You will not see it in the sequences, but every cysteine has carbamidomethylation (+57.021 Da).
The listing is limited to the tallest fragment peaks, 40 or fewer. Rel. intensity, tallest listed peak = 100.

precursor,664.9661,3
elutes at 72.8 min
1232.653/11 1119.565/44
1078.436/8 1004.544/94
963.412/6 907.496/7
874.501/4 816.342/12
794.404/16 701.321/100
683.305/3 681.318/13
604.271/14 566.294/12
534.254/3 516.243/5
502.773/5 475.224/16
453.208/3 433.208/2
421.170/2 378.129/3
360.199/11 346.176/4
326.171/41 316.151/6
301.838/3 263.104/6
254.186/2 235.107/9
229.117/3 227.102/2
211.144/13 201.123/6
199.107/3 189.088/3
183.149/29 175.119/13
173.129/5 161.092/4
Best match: TSYSLYSLDFDPEDANR, 0.99
Modifications: none | Chemical formula: C87H125N21O33 | Intensity explained: 37% | Cleavages seen: 9 of 16 | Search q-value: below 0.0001 | From protein: Guanine nucleotide-exchange factor SEC12 (SMACR_06448, A0A8S8ZIM4) | Position in protein: 11-27 | Species: Sordaria macrospora | Measured neutral mass: 1991.876 Da | Residues whose order the peaks leave open: T1-S2, Y3-L8, A15-N16
Annotation:
161.092  a2
175.119  y1
189.088  b2
316.151  internal SLD
360.199  y3
378.129  internal DFD
421.170  b4-H2O
475.224  y4
534.254  b5-H2O
604.271  y5
683.305  y6-H2O
701.321  y6
816.342  y7
963.412  y8
1078.436  y9

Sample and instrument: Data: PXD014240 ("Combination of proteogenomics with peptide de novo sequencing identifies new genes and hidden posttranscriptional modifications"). The sample material stems from Sordaria macrospora. Conditions of this sample: strain: R19027 (wild type); genotype: wild type; genome: PRJNA391581; material: mycelium; time: 7 days; medium: BMM liquid medium; method: trypsin digestion, pH 8. The protein sample was treated with trypsin for digestion.